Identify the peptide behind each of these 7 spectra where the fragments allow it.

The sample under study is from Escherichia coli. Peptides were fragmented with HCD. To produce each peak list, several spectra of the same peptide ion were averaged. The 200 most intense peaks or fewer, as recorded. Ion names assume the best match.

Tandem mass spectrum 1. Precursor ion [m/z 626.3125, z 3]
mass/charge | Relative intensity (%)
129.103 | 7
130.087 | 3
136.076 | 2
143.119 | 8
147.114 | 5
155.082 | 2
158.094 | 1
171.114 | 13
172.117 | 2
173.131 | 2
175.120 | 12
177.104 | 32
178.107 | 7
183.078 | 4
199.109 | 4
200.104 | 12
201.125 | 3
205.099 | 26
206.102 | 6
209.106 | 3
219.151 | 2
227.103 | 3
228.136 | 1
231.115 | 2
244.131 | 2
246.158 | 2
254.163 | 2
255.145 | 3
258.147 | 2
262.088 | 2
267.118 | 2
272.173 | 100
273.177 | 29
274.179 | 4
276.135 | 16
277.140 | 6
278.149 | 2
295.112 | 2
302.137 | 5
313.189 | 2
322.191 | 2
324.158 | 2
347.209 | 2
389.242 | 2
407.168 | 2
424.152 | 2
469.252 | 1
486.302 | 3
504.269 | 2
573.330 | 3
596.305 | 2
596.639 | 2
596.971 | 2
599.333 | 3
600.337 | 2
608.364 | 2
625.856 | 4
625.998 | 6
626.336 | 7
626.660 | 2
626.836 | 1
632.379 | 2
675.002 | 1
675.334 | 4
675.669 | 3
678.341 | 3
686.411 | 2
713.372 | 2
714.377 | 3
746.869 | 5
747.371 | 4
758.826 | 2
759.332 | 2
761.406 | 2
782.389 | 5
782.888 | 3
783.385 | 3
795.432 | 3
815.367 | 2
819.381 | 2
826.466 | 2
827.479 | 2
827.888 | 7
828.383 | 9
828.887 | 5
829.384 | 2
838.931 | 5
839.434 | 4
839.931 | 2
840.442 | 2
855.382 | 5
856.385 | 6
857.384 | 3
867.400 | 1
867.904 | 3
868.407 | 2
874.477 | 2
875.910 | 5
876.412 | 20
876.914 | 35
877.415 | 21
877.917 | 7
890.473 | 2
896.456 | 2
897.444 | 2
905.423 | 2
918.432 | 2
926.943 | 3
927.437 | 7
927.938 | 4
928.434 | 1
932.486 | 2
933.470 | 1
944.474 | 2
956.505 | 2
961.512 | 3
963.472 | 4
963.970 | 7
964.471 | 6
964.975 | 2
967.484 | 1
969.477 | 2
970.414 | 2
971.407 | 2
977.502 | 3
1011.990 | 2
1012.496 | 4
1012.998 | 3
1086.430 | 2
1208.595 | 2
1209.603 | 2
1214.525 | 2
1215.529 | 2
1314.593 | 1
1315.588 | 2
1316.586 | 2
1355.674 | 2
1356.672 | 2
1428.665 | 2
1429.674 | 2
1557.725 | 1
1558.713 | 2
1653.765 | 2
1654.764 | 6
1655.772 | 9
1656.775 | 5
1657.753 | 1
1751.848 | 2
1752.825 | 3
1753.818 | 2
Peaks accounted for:
147.114 → y(1)
389.242 → y(3)
504.269 → y(4)
795.432 → y(6)
932.486 → y(7)
1208.595 → y(9)
1355.674 → y(10)
678.341 → y(10)(2+)
746.869 → y(11)(2+)
782.389 → y(12)(2+)
838.931 → y(13)(2+)
129.103 → y(1)-H2O
130.087 → y(1)-NH3
258.147 → y(2)-H2O
183.078 → b(2)-H2O
927.437 → b(8)-H2O
136.076 → immonium Y
747.371 → y(11)(2+) M+1
782.888 → y(12)(2+) M+1
783.385 → y(12)(2+) M+2
839.434 → y(13)(2+) M+1
839.931 → y(13)(2+) M+2
840.442 → y(13)(2+) M+3
928.434 → b(8)-H2O M+1
1209.603 → y(9) M+1
1356.672 → y(10) M+1
Proposed sequence: AQ(deam)IAHFFEHYKDLEK
Match probability: 90%
Molecular formula: C88H125N21O25 | Monoisotopic mass: 1875.9155 Da

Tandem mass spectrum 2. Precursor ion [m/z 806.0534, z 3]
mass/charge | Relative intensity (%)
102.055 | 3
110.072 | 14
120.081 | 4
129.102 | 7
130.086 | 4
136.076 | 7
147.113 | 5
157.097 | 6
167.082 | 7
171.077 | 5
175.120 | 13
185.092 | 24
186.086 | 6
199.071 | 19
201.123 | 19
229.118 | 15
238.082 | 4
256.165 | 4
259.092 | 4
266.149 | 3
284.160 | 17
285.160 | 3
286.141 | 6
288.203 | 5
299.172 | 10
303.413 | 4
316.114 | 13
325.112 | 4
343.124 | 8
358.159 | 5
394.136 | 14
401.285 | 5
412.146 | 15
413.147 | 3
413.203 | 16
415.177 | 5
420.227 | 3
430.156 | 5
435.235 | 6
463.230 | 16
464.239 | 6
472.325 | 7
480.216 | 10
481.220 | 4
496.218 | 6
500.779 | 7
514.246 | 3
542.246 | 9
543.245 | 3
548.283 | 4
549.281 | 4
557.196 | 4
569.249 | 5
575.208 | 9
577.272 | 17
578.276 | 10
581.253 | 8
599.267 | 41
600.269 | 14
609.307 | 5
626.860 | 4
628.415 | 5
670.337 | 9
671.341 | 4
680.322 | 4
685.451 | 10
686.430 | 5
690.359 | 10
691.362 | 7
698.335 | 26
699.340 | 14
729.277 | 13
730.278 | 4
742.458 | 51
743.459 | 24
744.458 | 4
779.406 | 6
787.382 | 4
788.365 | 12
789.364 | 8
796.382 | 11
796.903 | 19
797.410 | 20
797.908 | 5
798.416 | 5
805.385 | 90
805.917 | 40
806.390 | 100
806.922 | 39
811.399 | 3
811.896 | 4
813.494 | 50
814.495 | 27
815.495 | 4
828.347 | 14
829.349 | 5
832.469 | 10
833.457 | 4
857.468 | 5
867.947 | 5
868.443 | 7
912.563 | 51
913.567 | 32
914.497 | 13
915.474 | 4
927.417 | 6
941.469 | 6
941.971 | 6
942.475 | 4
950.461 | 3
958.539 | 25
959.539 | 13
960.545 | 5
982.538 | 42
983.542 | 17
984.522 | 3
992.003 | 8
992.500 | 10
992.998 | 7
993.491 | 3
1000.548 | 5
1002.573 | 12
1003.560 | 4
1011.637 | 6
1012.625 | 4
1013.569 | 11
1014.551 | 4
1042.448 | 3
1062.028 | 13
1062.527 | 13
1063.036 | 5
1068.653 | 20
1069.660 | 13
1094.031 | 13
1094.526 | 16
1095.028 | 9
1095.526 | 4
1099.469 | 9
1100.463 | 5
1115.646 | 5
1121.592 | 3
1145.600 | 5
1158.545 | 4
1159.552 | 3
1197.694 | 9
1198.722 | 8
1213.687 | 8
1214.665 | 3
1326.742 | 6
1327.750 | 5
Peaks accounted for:
175.120 → y(1)
569.249 → y(4)
415.177 → y(6)(2+)
868.443 → y(15)(2+)
229.118 → b(2)
286.141 → b(3)
950.461 → b(8)
609.307 → b(11)(2+)
983.542 → b(9)-CH4SO
915.474 → b(17)-H2O(2+)
201.123 → a(2)
102.055 → immonium E
120.081 → immonium F
136.076 → immonium Y
Proposed sequence: VEGM(ox)TFLRPVAVGDVVC(cm)C(cam)YAR
Match probability: 80%

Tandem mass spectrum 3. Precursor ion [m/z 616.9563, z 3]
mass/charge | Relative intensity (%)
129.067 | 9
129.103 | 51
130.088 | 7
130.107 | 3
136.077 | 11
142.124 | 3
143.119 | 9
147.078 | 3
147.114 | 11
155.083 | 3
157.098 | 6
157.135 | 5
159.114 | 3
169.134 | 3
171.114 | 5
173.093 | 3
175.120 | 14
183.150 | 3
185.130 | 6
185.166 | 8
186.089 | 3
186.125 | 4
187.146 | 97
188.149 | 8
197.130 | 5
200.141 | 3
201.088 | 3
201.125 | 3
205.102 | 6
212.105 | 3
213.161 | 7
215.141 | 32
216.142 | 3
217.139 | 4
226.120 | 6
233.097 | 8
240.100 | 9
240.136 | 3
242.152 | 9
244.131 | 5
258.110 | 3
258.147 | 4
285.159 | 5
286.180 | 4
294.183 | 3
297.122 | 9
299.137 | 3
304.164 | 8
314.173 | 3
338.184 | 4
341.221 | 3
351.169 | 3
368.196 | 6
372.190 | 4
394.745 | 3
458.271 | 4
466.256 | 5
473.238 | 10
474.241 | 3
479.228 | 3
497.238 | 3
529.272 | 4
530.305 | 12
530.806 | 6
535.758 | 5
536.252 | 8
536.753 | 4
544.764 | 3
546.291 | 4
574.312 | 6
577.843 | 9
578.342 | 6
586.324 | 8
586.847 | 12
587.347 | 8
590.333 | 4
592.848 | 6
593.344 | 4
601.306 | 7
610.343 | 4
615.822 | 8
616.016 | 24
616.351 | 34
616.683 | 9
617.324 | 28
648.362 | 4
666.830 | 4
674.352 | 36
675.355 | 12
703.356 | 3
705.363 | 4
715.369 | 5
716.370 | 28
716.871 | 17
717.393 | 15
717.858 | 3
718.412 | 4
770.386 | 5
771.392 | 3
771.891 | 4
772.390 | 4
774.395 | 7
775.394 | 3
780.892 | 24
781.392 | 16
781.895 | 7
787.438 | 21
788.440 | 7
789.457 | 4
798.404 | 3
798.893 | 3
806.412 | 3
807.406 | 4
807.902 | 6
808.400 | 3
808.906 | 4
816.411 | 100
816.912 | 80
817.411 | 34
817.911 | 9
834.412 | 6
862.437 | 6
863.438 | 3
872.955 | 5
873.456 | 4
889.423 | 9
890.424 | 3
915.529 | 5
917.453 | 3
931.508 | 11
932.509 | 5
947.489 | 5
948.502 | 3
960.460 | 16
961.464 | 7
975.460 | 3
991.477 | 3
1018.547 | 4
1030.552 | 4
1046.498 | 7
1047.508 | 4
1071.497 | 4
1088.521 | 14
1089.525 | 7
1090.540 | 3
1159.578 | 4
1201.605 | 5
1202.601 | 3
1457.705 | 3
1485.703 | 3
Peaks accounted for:
175.120 → y(1)
338.184 → y(2)
574.312 → y(4)
703.356 → y(5)
774.395 → y(6)
1088.521 → y(9)
544.764 → y(9)(2+)
258.110 → b(2)
889.423 → b(8)
960.460 → b(9)
1071.497 → y(9)-NH3
535.758 → y(9)-H2O(2+)
536.252 → y(9)-NH3(2+)
240.100 → b(2)-H2O
297.122 → b(3)-H2O
497.238 → b(5)-H2O
136.077 → immonium Y
536.753 → y(9)-NH3(2+) M+1
775.394 → y(6) M+1
890.424 → b(8) M+1
961.464 → b(9) M+1
1089.525 → y(9) M+1
1090.540 → y(9) M+2
Proposed sequence: EQGVTM(ox)VQADAEHVYR
Match probability: 90%
Molecular formula: C77H121N23O28S | Monoisotopic mass: 1847.8472 Da

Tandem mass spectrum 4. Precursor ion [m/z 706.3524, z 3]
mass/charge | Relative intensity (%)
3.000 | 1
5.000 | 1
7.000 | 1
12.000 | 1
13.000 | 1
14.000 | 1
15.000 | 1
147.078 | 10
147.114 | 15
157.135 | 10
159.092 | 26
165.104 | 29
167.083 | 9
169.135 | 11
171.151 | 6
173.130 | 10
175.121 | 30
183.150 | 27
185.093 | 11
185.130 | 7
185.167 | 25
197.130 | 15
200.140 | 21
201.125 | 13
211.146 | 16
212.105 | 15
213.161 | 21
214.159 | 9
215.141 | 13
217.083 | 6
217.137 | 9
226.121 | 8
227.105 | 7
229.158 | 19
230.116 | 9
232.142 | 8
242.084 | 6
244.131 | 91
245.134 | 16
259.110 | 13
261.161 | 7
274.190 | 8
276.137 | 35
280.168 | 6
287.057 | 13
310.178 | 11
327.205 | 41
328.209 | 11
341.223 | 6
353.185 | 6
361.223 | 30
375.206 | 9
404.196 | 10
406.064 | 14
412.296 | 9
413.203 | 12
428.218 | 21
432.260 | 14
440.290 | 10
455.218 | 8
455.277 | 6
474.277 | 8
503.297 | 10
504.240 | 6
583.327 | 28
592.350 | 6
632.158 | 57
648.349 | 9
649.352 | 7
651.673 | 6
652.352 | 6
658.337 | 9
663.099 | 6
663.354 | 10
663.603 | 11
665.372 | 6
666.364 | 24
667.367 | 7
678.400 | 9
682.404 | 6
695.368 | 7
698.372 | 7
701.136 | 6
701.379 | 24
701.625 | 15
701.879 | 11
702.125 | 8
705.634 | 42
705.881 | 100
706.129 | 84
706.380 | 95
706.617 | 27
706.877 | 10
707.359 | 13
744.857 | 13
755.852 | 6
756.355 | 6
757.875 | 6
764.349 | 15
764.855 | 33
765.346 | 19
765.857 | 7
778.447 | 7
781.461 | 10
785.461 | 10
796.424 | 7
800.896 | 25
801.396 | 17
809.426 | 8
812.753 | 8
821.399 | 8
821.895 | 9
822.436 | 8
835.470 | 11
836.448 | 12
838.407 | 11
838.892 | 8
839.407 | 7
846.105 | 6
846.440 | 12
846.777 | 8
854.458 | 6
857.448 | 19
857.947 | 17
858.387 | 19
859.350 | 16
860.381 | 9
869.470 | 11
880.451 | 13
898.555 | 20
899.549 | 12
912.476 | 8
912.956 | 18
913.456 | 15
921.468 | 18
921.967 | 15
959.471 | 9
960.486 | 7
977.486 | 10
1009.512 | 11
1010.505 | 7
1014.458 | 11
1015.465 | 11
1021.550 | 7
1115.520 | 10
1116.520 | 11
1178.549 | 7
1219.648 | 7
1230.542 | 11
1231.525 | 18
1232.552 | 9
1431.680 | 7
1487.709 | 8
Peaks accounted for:
857.448 → y(7)
1487.709 → y(13)
800.896 → y(14)(2+)
921.468 → y(16)(2+)
276.137 → b(2)
404.196 → b(3)
912.956 → y(16)-NH3(2+)
259.110 → b(2)-NH3
159.092 → immonium W
801.396 → y(14)(2+) M+1
913.456 → y(16)-NH3(2+) M+1
921.967 → y(16)(2+) M+1
Proposed sequence: FQQLLGDGSQWGLNLQYK with a sodium ion in place of a proton (+21.982 Da) (unlocalised)
Match probability: 90%

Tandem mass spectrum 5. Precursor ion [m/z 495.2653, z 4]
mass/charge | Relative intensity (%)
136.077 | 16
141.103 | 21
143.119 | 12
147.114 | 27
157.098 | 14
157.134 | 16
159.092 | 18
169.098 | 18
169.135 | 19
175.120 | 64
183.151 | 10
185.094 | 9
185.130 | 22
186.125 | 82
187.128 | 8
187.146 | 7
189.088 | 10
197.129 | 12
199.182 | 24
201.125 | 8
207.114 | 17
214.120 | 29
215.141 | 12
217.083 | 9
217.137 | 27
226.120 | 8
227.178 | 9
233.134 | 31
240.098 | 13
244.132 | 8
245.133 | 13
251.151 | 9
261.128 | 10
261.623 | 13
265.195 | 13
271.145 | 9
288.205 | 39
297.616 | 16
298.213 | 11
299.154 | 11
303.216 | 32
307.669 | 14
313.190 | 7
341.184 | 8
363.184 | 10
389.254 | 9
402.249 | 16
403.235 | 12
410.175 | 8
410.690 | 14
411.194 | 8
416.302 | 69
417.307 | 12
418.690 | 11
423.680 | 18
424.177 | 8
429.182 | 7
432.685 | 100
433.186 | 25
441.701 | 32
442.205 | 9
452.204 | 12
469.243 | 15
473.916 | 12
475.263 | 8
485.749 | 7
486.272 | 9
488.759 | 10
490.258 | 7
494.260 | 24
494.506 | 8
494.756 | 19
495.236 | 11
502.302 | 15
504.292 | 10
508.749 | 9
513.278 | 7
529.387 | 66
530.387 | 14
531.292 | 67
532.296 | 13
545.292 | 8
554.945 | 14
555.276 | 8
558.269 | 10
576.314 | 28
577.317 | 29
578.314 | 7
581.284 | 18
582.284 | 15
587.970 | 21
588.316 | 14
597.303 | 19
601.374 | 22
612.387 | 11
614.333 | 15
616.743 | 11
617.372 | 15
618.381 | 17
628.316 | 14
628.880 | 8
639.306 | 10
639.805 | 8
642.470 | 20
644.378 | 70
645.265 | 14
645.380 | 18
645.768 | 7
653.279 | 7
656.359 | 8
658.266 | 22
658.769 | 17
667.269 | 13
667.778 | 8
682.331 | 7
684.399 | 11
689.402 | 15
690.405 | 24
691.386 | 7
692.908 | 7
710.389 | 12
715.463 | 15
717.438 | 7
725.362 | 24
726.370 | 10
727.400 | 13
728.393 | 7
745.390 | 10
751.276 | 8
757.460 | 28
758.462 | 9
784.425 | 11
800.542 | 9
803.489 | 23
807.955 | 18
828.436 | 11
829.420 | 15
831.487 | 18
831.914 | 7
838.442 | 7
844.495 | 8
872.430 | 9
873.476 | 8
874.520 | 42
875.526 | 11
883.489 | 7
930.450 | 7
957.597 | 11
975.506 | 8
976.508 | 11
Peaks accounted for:
147.114 → y(1)
303.216 → y(2)
416.302 → y(3)
529.387 → y(4)
265.195 → y(4)(2+)
715.463 → y(5)
844.495 → y(6)
957.597 → y(7)
628.880 → y(10)(2+)
692.908 → y(11)(2+)
807.955 → y(13)(2+)
838.442 → b(14)(2+)
684.399 → y(11)-NH3(2+)
829.420 → b(14)-H2O(2+)
207.114 → a(2)
159.092 → immonium W
417.307 → y(3) M+1
530.387 → y(4) M+1
Proposed sequence: FSETEQNGKLEWLIRK
Match probability: 90%
Molecular formula: C89H140N24O27 | Monoisotopic mass: 1977.0320 Da

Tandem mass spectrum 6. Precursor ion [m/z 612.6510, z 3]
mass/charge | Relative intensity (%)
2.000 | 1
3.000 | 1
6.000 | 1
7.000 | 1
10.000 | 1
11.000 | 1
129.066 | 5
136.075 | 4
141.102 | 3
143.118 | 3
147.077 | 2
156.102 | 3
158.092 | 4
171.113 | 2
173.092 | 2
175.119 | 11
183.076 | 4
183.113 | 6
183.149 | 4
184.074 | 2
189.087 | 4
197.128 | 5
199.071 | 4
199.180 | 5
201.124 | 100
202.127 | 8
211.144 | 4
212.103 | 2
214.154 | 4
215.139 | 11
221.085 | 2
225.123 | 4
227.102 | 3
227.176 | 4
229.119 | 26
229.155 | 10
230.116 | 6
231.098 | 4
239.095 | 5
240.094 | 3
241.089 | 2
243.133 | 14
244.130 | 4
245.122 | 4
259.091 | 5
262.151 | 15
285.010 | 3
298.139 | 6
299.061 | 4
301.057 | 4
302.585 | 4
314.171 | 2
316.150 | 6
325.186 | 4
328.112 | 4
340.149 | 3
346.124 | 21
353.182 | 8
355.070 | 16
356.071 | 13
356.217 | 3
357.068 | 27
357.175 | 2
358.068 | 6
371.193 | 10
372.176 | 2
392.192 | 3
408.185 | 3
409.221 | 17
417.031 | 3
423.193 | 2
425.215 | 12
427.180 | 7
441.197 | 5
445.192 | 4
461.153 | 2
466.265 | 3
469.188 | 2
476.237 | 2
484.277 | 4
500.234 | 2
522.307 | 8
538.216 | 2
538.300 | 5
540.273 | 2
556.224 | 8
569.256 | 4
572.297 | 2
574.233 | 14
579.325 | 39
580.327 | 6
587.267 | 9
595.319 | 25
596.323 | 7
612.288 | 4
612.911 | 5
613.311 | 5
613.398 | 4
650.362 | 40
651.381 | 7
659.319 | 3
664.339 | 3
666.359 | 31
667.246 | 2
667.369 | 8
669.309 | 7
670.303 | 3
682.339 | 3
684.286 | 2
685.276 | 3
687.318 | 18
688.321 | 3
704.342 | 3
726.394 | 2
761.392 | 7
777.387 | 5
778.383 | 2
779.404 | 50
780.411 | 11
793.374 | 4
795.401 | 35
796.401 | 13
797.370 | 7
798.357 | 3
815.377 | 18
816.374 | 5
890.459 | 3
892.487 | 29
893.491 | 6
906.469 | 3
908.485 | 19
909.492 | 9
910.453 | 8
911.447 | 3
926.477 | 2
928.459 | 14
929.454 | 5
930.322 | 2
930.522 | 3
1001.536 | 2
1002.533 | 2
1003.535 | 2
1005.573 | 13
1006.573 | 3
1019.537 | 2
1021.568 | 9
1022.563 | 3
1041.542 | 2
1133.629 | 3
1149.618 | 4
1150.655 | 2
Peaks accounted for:
175.119 → y(1)
262.151 → y(2)
409.221 → y(3)
522.307 → y(4)
579.325 → y(5)
650.362 → y(6)
795.401 → y(7)
908.485 → y(8)
1021.568 → y(9)
1149.618 → y(10)
229.119 → b(2)
316.150 → b(3)
445.192 → b(4)
574.233 → b(5)
687.318 → b(6)
815.377 → b(7)
928.459 → b(8)
1041.542 → b(9)
158.092 → y(1)-NH3
245.122 → y(2)-NH3
392.192 → y(3)-NH3
777.387 → y(7)-H2O
298.139 → b(3)-H2O
427.180 → b(4)-H2O
556.224 → b(5)-H2O
669.309 → b(6)-H2O
797.370 → b(7)-H2O
798.357 → b(7)-NH3
910.453 → b(8)-H2O
201.124 → a(2)
659.319 → a(6)
129.066 → internal-AG
143.118 → internal-GL-CO
171.113 → internal-GL
199.180 → internal-IL-CO
215.139 → internal-EL-CO
225.123 → internal-EL-H2O
227.176 → internal-IL
231.098 → internal-EE-CO
243.133 → internal-EL
259.091 → internal-EE
328.112 → internal-SEE-H2O
346.124 → internal-SEE
353.182 → internal-ELQ-H2O
371.193 → internal-ELQ
372.176 → internal-EEL
484.277 → internal-ELQI
500.234 → internal-EELQ
202.127 → a(2) M+1
580.327 → y(5) M+1
670.303 → b(6)-H2O M+1
688.321 → b(6) M+1
778.383 → y(7)-H2O M+1
796.401 → y(7) M+1
816.374 → b(7) M+1
909.492 → y(8) M+1
911.447 → b(8)-H2O M+1
929.454 → b(8) M+1
1022.563 → y(9) M+1
Proposed sequence: DLSEELQILE(ox)AGLFSR
Match probability: 99%
Molecular formula: C80H130N20O29 | Monoisotopic mass: 1834.9313 Da

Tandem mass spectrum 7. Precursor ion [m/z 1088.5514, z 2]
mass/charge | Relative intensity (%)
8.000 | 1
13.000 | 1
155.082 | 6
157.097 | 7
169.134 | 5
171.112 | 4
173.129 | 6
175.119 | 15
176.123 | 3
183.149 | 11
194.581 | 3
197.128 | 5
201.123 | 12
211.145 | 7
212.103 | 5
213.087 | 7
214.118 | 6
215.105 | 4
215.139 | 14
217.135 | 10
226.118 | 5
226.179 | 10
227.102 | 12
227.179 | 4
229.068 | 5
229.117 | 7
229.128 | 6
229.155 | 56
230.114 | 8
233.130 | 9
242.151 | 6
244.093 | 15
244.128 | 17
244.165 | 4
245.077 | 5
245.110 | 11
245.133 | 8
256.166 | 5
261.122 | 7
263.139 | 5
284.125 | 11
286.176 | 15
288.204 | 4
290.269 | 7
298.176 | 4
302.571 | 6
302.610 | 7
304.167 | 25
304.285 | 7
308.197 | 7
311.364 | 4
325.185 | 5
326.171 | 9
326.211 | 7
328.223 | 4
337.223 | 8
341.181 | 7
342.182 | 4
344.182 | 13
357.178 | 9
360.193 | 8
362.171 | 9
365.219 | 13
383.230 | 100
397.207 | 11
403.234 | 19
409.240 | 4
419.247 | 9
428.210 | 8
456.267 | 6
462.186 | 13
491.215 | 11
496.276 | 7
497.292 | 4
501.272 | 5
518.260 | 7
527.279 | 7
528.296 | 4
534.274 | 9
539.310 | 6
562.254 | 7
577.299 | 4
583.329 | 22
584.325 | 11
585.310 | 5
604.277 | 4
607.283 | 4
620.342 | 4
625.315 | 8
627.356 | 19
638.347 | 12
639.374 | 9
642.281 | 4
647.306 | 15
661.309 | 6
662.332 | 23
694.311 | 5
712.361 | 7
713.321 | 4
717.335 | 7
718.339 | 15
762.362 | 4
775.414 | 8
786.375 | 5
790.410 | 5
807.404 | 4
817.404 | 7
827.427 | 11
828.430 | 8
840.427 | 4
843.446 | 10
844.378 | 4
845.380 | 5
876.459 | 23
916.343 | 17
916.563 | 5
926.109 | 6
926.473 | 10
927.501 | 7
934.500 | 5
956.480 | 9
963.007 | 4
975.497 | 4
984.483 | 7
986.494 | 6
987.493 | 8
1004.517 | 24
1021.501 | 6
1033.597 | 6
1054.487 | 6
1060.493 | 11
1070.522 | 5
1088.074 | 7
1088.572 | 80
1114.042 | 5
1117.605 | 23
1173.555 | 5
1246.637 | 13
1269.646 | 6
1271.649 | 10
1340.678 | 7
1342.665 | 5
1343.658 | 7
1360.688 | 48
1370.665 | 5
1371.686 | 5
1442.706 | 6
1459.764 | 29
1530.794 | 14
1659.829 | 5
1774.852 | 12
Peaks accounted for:
175.119 → y(1)
288.204 → y(2)
419.247 → y(3)
534.274 → y(4)
662.332 → y(5)
775.414 → y(6)
876.459 → y(7)
1004.517 → y(8)
1117.605 → y(9)
1246.637 → y(10)
1360.688 → y(11)
1459.764 → y(12)
1530.794 → y(13)
1659.829 → y(14)
1774.852 → y(15)
717.335 → b(6)
986.494 → y(8)-H2O
987.493 → y(8)-NH3
1342.665 → y(11)-H2O
1343.658 → y(11)-NH3
1442.706 → y(12)-NH3
357.178 → internal-NEL
362.171 → internal-FVD
491.215 → internal-FVDE
176.123 → y(1) M+1
Proposed sequence: (ac)-IFVDEAVNELQTIQDMLR
Match probability: 99%
Molecular formula: C95H154N24O32S | Monoisotopic mass: 2175.0882 Da